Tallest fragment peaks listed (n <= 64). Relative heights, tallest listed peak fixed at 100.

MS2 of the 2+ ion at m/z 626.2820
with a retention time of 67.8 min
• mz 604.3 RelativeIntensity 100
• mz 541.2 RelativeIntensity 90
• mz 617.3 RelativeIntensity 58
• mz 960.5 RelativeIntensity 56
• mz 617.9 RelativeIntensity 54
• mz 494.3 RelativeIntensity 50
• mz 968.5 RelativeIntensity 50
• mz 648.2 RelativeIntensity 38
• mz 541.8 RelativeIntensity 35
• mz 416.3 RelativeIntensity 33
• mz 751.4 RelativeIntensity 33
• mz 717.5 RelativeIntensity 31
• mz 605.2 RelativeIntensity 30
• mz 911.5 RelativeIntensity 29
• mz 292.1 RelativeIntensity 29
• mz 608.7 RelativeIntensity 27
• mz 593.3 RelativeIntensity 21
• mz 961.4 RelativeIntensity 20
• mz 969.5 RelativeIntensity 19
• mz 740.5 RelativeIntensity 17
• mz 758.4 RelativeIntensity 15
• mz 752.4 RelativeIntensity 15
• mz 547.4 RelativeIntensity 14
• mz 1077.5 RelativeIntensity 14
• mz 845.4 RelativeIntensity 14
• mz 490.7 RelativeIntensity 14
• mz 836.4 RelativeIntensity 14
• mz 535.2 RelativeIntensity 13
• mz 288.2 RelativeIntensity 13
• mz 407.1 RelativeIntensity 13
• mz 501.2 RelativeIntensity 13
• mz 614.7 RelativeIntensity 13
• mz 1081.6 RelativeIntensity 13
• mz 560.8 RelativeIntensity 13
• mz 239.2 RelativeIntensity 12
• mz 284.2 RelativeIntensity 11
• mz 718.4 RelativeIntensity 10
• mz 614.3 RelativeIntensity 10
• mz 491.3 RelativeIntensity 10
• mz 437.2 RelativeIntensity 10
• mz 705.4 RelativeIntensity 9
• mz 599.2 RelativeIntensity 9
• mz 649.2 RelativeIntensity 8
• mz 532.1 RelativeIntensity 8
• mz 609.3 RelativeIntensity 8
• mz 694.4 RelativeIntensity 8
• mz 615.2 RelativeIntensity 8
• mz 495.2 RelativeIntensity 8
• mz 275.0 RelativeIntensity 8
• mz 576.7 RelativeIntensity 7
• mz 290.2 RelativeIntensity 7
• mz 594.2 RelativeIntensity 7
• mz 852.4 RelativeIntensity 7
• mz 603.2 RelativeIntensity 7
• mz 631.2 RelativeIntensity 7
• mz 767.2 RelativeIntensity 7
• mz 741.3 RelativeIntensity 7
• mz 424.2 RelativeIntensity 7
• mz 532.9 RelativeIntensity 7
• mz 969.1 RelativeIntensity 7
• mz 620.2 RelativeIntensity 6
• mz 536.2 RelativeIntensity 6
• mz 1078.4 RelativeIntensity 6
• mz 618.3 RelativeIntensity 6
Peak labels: 275.0 (b(2)-NH3); 288.2 (y(2)); 292.1 (b(2)); 407.1 (b(3)); 416.3 (y(3)); 535.2 (b(4)); 536.2 (b(4) iso1); 547.4 (y(4)); 560.8 (y(9) 2+); 604.3 (y(5)); 605.2 (y(5) iso1); 617.3 (precursor-H2O 2+); 620.2 (a(5)); 631.2 (b(5)-NH3); 648.2 (b(5)); 649.2 (b(5) iso1); 705.4 (b(6)); 717.5 (y(6)); 718.4 (y(6) iso1); 836.4 (b(7)); 845.4 (y(7)); 960.5 (y(8)); 961.4 (y(8) iso1); 1077.5 (b(9)); 1078.4 (b(9) iso1)
Call: MC[Carbamidomethyl]DQLGMQLR (prob. 99%)
Modifications: carbamidomethylation on C2
Intensity explained: 45%
Cleavages seen: 9 of 9
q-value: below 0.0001
Protein: RNA helicase (AB1Y20_023078, A0AB34JG25)
Organism: Prymnesium parvum
Precursor neutral mass: 1250.549 Da
Order not shown by the fragments: none

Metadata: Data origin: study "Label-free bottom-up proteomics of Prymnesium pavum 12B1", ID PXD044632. Source species: Prymnesium parvum. Sample conditions: strain: 12B1; material: lyophilized cell pellet; extract: tryptic peptides (urea/SDS lysate). The protease used was trypsin. Spectra from Orbitrap Fusion, fragmentation method CID. Low-resolution MS/MS; allow 0.5 m/z on fragment masses.